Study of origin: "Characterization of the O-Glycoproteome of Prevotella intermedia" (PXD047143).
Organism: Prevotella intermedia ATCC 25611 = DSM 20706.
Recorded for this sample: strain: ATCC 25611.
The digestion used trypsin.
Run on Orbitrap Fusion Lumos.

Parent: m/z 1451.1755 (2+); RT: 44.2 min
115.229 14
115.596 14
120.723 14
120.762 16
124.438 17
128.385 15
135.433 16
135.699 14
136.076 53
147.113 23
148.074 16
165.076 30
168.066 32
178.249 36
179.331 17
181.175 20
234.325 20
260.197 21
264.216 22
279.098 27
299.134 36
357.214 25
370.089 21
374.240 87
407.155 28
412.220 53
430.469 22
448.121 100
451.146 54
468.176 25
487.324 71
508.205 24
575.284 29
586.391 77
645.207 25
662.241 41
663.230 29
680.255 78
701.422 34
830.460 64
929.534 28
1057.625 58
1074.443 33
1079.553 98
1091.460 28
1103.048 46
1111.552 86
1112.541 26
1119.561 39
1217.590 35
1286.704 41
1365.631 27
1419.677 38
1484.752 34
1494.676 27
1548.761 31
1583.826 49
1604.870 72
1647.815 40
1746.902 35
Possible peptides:
* GDYDQTPSNLYVM[Oxidation]DNDKVEDVLNIK (secure)
PTMs: oxidation on M13
Molecular formula: C124H193N31O47S
Calculated monoisotopic mass: 2900.3386 Da
Error: -0.7 ppm
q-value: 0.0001
Neutral mass: 2900.336 Da
Order not shown by the fragments: G1-D4, Q5-T6, P7-L10, M13-D14, N15-D16
Fragment assignments:
- 136.076: immonium Y
- 147.113: y1
- 260.197: y2
- 279.098: int. DY
- 299.134: int. PSN
- 357.214: y3-NH3
- 374.240: y3
- 407.155: int. YDQ
- 412.220: int. PSNL
- 451.146: b4
- 487.324: y4
- 508.205: int. YDQT
- 575.284: int. PSNLY
- 586.391: y5
- 662.241: b6-H2O
- 663.230: b6-NH3
- 680.255: b6
- 701.422: y6
- 830.460: y7
- 929.534: y8
- 1057.625: y9
- 1074.443: b10-NH3
- 1079.553: y19-CH4SO++
- 1091.460: b10
- 1103.048: y19-NH3++
- 1111.552: y19++
- 1217.590: y21-NH3++
- 1286.704: y11
- 1484.752: y13-CH4SO
- 1548.761: y13
- 1583.826: y14-CH4SO
- 1647.815: y14
- 1746.902: y15-CH4SO